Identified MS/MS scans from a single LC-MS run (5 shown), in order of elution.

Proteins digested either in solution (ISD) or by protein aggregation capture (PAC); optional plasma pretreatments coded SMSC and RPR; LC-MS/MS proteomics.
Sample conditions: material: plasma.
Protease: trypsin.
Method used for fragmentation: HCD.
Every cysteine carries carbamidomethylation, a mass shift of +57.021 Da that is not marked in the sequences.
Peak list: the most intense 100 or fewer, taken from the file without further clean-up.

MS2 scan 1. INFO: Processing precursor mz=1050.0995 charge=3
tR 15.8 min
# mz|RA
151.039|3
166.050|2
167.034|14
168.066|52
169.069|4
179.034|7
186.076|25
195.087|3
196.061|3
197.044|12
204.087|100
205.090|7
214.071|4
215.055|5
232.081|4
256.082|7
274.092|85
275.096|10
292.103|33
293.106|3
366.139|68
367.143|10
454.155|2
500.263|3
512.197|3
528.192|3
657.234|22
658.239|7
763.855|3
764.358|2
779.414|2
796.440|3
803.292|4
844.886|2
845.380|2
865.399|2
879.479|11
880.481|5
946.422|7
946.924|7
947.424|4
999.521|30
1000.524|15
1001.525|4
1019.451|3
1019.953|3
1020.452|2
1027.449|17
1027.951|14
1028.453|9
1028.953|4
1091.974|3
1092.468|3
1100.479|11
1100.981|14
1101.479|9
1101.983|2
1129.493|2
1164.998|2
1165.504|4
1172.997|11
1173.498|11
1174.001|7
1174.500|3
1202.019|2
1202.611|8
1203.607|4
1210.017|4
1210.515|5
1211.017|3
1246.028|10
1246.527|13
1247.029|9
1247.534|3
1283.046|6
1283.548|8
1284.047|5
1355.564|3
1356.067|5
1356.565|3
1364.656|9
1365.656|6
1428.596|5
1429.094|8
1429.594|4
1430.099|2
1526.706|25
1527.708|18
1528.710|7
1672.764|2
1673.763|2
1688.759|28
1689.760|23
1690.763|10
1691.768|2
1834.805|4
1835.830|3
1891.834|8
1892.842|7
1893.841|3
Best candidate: GHVN[Glycan:HexNAc4Hex5Fuc1NeuAc2]ITR via the M+1 peak - strong, 90%
Modifications: an N-glycan of composition HexNAc4Hex5Fuc1NeuAc2 on N4
Fragment matches: 168.066 = oxonium HexNAc-2H2O, 169.069 = oxonium HexNAc-2H2O isotope, 186.076 = oxonium HexNAc-H2O, 195.087 = b2, 204.087 = oxonium HexNAc, 205.090 = oxonium HexNAc isotope, 274.092 = oxonium NeuAc-H2O, 275.096 = oxonium NeuAc-H2O isotope, 292.103 = oxonium NeuAc, 293.106 = oxonium NeuAc isotope, 366.139 = oxonium HexHexNAc, 367.143 = oxonium HexHexNAc isotope, 500.263 = Y1 2+, 512.197 = oxonium HexHexNAcFuc, 528.192 = oxonium Hex2HexNAc, 657.234 = oxonium HexHexNAcNeuAc, 658.239 = oxonium HexHexNAcNeuAc isotope, 763.855 = Y4 2+, 764.358 = Y4 2+ isotope, 796.440 = Y0, 844.886 = Y5 2+, 845.380 = Y5 2+ isotope, 999.521 = Y1, 1000.524 = Y1 isotope, 1001.525 = Y1 2nd isotope, 1202.611 = Y2, 1203.607 = Y2 isotope, 1364.656 = Y3, 1365.656 = Y3 isotope, 1526.706 = Y4, 1527.708 = Y4 isotope, 1528.710 = Y4 2nd isotope, 1688.759 = Y5, 1689.760 = Y5 isotope, 1690.763 = Y5 2nd isotope, 1691.768 = Y5 3rd isotope

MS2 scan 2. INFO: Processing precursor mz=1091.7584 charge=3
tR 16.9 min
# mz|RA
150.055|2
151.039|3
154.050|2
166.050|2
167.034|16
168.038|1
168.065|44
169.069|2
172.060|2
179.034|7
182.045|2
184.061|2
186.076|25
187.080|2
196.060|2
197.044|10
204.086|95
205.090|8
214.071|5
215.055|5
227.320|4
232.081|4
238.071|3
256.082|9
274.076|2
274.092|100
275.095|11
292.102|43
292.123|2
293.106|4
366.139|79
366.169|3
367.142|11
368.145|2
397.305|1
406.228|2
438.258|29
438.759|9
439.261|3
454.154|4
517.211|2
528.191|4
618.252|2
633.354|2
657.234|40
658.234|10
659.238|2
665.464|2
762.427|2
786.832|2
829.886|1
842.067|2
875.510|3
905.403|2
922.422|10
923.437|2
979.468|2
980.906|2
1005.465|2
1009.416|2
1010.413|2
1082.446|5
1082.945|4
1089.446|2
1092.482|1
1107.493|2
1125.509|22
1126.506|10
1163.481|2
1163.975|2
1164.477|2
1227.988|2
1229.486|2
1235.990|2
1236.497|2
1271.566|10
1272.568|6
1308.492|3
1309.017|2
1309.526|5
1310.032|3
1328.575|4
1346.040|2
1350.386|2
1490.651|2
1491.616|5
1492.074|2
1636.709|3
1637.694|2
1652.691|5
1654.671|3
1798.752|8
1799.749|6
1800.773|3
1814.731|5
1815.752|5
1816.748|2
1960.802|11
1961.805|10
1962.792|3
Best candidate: CEN[Glycan:HexNAc4Hex5Fuc1NeuAc2]LTTGK - strong, 90%
Modifications: an N-glycan of composition HexNAc4Hex5Fuc1NeuAc2 on N3
Fragment matches: 168.065 = oxonium HexNAc-2H2O, 169.069 = oxonium HexNAc-2H2O isotope, 186.076 = oxonium HexNAc-H2O, 187.080 = oxonium HexNAc-H2O isotope, 204.086 = oxonium HexNAc, 205.090 = oxonium HexNAc isotope, 274.092 = oxonium NeuAc-H2O, 275.095 = oxonium NeuAc-H2O isotope, 292.102 = oxonium NeuAc, 293.106 = oxonium NeuAc isotope, 366.139 = oxonium HexHexNAc, 367.142 = oxonium HexHexNAc isotope, 368.145 = oxonium HexHexNAc 2nd isotope, 406.228 = y4, 517.211 = b4, 528.191 = oxonium Hex2HexNAc, 618.252 = b5, 633.354 = y6, 657.234 = oxonium HexHexNAcNeuAc, 658.234 = oxonium HexHexNAcNeuAc isotope, 659.238 = oxonium HexHexNAcNeuAc 2nd isotope, 922.422 = Y0, 1125.509 = Y1, 1126.506 = Y1 isotope, 1271.566 = Y1+Fuc, 1272.568 = Y1+Fuc isotope, 1328.575 = Y2, 1490.651 = Y3, 1652.691 = Y4, 1814.731 = Y5

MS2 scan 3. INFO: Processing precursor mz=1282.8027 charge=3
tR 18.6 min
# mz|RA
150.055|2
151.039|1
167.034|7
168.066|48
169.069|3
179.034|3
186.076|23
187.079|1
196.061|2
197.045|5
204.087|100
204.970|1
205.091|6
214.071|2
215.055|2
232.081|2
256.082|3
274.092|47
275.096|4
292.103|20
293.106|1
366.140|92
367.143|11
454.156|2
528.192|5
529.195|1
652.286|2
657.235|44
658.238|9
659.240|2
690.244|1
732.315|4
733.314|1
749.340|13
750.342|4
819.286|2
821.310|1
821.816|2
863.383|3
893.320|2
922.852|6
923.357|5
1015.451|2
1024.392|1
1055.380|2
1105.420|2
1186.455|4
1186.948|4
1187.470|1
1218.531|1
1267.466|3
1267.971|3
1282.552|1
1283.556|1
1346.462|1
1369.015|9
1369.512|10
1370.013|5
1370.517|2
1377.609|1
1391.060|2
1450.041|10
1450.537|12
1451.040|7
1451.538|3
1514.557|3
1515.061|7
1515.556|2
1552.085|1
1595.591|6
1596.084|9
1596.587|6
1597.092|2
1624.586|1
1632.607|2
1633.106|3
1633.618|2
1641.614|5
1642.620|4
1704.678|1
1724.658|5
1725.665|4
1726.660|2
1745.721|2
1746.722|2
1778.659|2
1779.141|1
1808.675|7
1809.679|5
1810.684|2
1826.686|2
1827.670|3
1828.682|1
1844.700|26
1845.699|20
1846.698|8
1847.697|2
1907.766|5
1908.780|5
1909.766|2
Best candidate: N[Glycan:HexNAc4Hex5NeuAc2]CCNTENPPGCYR - strong, 90%
Modifications: an N-glycan of composition HexNAc4Hex5NeuAc2 on N1
Fragment matches: 168.066 = oxonium HexNAc-2H2O, 169.069 = oxonium HexNAc-2H2O isotope, 186.076 = oxonium HexNAc-H2O, 187.079 = oxonium HexNAc-H2O isotope, 204.087 = oxonium HexNAc, 205.091 = oxonium HexNAc isotope, 274.092 = oxonium NeuAc-H2O, 275.096 = oxonium NeuAc-H2O isotope, 292.103 = oxonium NeuAc, 293.106 = oxonium NeuAc isotope, 366.140 = oxonium HexHexNAc, 367.143 = oxonium HexHexNAc isotope, 528.192 = oxonium Hex2HexNAc, 529.195 = oxonium Hex2HexNAc isotope, 652.286 = y5, 657.235 = oxonium HexHexNAcNeuAc, 658.238 = oxonium HexHexNAcNeuAc isotope, 659.240 = oxonium HexHexNAcNeuAc 2nd isotope, 732.315 = y6-NH3, 733.314 = y6-NH3 isotope, 749.340 = y6, 750.342 = y6 isotope, 821.310 = Y0 2+, 821.816 = Y0 2+ isotope, 863.383 = y7, 922.852 = Y1 2+, 923.357 = Y1 2+ isotope, 1024.392 = Y2 2+, 1105.420 = Y3 2+, 1186.455 = Y4 2+, 1186.948 = Y4 2+ isotope, 1267.466 = Y5 2+, 1267.971 = Y5 2+ isotope, 1641.614 = Y0, 1642.620 = Y0 isotope, 1844.700 = Y1, 1845.699 = Y1 isotope, 1846.698 = Y1 2nd isotope, 1847.697 = Y1 3rd isotope

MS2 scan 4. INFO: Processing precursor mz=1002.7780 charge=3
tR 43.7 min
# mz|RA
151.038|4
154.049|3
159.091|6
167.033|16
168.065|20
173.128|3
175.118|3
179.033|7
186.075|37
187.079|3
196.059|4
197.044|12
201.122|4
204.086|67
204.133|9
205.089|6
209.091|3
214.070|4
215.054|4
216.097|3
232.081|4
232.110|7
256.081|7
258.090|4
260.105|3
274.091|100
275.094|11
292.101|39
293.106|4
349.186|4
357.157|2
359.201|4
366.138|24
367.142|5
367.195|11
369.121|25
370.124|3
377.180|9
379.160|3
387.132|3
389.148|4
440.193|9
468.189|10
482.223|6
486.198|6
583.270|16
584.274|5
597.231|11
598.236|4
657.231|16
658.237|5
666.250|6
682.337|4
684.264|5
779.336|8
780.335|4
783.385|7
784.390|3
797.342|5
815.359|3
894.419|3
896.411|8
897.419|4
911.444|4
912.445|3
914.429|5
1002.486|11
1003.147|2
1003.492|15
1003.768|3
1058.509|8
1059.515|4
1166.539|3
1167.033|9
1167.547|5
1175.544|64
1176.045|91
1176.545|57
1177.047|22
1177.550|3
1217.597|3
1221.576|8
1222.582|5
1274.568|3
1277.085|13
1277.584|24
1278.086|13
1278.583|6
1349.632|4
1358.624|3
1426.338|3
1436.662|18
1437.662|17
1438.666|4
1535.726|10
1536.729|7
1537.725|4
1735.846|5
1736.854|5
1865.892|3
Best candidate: EPCVESLVSQYFQTVTDYGK with O-linked sugar of composition HexNAc1Hex1NeuAc1 (+656.228 Da) (unlocalised) - strong, 90%
Fragment matches: 168.065 = oxonium HexNAc-2H2O, 173.128 = SL-CO internal, 186.075 = oxonium HexNAc-H2O, 187.079 = oxonium HexNAc-H2O isotope, 201.122 = SL internal, 204.086 = oxonium HexNAc, 204.133 = y2, 205.089 = oxonium HexNAc isotope, 209.091 = b2-H2O, 216.097 = SQ internal, 232.110 = CV-CO internal, 258.090 = PC internal, 260.105 = CV internal, 274.091 = oxonium NeuAc-H2O, 275.094 = oxonium NeuAc-H2O isotope, 292.101 = oxonium NeuAc, 293.106 = oxonium NeuAc isotope, 349.186 = y3-H2O, 357.157 = PCV internal, 366.138 = oxonium HexHexNAc, 367.142 = oxonium HexHexNAc isotope, 367.195 = y3, 369.121 = b3-H2O, 370.124 = b3-H2O isotope, 377.180 = FQT internal, 379.160 = SQY internal, 387.132 = b3, 389.148 = CVE internal, 468.189 = b4-H2O, 482.223 = y4, 486.198 = b4, 583.270 = y5, 584.274 = y5 isotope, 597.231 = b5-H2O, 598.236 = b5-H2O isotope, 657.231 = oxonium HexHexNAcNeuAc, 658.237 = oxonium HexHexNAcNeuAc isotope, 682.337 = y6, 684.264 = b6-H2O, 783.385 = y7, 784.390 = y7 isotope, 797.342 = b7-H2O, 815.359 = b7, 894.419 = y8-NH3, 896.411 = b8-H2O, 897.419 = b8-H2O isotope, 911.444 = y8, 912.445 = y8 isotope, 914.429 = b8, 1058.509 = y9, 1059.515 = y9 isotope, 1175.544 = Y0 2+, 1176.045 = Y0 2+ isotope, 1176.545 = Y0 2+ 2nd isotope, 1177.047 = Y0 2+ 3rd isotope, 1221.576 = y10, 1222.582 = y10 isotope, 1274.568 = b11-H2O, 1277.085 = Y1 2+, 1277.584 = Y1 2+ isotope, 1278.086 = Y1 2+ 2nd isotope, 1278.583 = Y1 2+ 3rd isotope, 1349.632 = y11, 1436.662 = y12, 1437.662 = y12 isotope, 1438.666 = y12 2nd isotope, 1535.726 = y13, 1536.729 = y13 isotope, 1537.725 = y13 2nd isotope, 1735.846 = y15, 1736.854 = y15 isotope

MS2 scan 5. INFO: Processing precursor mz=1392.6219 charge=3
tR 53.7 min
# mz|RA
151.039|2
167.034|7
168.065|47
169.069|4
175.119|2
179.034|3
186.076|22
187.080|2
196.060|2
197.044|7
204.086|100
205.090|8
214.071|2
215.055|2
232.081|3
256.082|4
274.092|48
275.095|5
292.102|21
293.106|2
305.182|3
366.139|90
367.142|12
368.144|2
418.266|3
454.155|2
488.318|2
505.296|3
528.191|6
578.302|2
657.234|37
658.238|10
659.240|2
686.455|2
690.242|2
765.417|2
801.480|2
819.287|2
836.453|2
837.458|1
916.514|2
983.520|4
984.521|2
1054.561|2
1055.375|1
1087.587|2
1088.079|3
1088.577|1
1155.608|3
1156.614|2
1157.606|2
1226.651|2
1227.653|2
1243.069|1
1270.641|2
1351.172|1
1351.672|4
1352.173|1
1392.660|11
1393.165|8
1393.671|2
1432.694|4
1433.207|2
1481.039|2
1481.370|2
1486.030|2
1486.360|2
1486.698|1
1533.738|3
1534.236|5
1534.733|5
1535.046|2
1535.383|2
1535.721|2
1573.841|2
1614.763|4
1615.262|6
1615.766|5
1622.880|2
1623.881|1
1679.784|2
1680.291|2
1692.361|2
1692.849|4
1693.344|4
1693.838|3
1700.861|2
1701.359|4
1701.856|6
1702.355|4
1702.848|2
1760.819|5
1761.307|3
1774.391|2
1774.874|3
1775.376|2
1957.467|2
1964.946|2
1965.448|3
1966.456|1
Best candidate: AVN[Glycan:HexNAc4Hex5NeuAc2]ITSENLIDDVVSLIR - strong, 90%
Modifications: an N-glycan of composition HexNAc4Hex5NeuAc2 on N3
Fragment matches: 168.065 = oxonium HexNAc-2H2O, 169.069 = oxonium HexNAc-2H2O isotope, 175.119 = y1, 186.076 = oxonium HexNAc-H2O, 187.080 = oxonium HexNAc-H2O isotope, 204.086 = oxonium HexNAc, 205.090 = oxonium HexNAc isotope, 274.092 = oxonium NeuAc-H2O, 275.095 = oxonium NeuAc-H2O isotope, 292.102 = oxonium NeuAc, 293.106 = oxonium NeuAc isotope, 366.139 = oxonium HexHexNAc, 367.142 = oxonium HexHexNAc isotope, 368.144 = oxonium HexHexNAc 2nd isotope, 488.318 = y4, 528.191 = oxonium Hex2HexNAc, 657.234 = oxonium HexHexNAcNeuAc, 658.238 = oxonium HexHexNAcNeuAc isotope, 659.240 = oxonium HexHexNAcNeuAc 2nd isotope, 686.455 = y6, 801.480 = y7, 916.514 = y8, 1087.587 = Y1 2+, 1351.172 = Y4 2+, 1351.672 = Y4 2+ isotope, 1352.173 = Y4 2+ 2nd isotope, 1573.841 = y14